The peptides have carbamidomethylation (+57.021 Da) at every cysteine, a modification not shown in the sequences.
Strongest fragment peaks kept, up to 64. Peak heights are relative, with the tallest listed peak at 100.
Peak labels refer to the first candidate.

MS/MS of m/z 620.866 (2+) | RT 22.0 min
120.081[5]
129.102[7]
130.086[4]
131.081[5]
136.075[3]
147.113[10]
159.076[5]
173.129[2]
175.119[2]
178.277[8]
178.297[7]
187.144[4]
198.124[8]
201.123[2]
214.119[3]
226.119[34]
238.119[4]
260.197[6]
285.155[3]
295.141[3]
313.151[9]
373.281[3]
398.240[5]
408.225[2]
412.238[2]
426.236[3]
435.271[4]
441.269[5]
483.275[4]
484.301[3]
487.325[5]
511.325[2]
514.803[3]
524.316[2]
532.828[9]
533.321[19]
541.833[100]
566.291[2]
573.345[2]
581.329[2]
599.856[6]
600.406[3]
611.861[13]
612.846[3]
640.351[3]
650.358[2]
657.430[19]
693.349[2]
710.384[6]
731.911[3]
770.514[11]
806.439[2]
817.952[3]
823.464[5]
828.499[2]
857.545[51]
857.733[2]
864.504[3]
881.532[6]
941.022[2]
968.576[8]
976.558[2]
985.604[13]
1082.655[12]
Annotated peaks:
y1 +K	147.11
y2 +I	260.20
y3 +L	373.28
y4 +N	487.33
y5 +L	600.41
y6 +G	657.43
y7 +L	770.51
y8 +S	857.55
y9 +Q	985.60
y10 +P	1082.66
y10 2+	541.83
b2 +GT	159.08
y1-H2O	129.10
y1-NH3	130.09
y9-NH3	968.58
y9-H2O 2+	484.30
y10-H2O 2+	532.83
y10-NH3 2+	533.32
b3-H2O	238.12
b6-H2O	566.29
a2	131.08
precursor-H2O 2+	611.86
int(SL-CO)	173.13
int(PQ-CO)	198.12
int(SL)	201.12
int(PQ)	226.12
int(GLN)	285.16
int(PQS-H2O)	295.14
int(PQS)	313.15
int(LGLN)	398.24
int(PQSL)	426.24
Possible identities:
1. GTPQSLGLNLIK	very strong
Modifications: none
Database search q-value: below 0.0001
Neutral mass: 1239.717 Da
Stretches of unproven order: G1-T2

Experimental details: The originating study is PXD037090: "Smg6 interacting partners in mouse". Organism(s): Mus musculus. Experimental condition: material: chromatoid body from testis; genotype: control (Smg6 floxed, Ngn3-Cre negative); extract: DDX4 immunoprecipitation (chromatoid body isolation). Enzymatic digestion was performed using trypsin. Instrument used: LTQ Orbitrap Elite. Fragmentation used: HCD.